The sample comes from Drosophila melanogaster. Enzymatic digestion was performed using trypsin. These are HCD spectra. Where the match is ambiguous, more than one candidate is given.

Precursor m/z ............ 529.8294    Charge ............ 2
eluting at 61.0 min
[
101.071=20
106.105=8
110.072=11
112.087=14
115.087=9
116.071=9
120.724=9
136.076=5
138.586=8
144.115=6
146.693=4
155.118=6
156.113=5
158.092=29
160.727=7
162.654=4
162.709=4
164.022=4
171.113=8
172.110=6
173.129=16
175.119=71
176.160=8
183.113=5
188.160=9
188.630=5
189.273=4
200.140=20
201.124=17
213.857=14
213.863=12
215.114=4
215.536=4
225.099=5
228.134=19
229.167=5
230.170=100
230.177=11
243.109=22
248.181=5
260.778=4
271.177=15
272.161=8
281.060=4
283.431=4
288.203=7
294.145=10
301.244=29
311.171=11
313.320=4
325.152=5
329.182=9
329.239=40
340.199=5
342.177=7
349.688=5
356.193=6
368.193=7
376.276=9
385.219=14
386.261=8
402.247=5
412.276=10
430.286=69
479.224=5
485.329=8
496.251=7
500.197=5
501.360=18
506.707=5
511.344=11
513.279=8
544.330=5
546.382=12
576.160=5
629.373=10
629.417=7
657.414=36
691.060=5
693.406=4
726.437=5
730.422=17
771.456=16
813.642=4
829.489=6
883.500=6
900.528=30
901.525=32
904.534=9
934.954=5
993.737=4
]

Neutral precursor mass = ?
Using (m/z − 1.00728) × 2, the mass is 1057.644 Da.

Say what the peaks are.
y1 +R at 175.119, y2 +I at 288.203, y3 +N at 402.247, y5 +VQ at 629.373, y6 +T at 730.422, b1 +(+229.16)-V at 329.239, b2 +T at 430.286, b4 +VQ at 657.414, b5 +N at 771.456, y1-17 at 158.092, y2-17 at 271.177, y3-17 at 385.219, y4-17 at 513.279, b2-18 at 412.276, b3-18 at 511.344, a1 at 301.244, a3 at 501.360, a4 at 629.417, internal TVQ-18 at 311.171, internal TVQ at 329.182, internal VQN at 342.177, internal QNI at 356.193, immonium Q at 101.071, immonium R-17 at 112.087, whole tag at 230.170

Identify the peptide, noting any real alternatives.
* (+229.16)-VTVQNIR (confidence 90%)

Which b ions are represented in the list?
b1, b2, b4 and b5.

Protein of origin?
Nuclear pore complex protein Nup107 (Nup107, Q9V466), residues 553 to 559.

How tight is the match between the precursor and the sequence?
By calculation the m/z is 529.8296, which means an error of -0.4 ppm.

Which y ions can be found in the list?
y1, y2, y3, y5 and y6.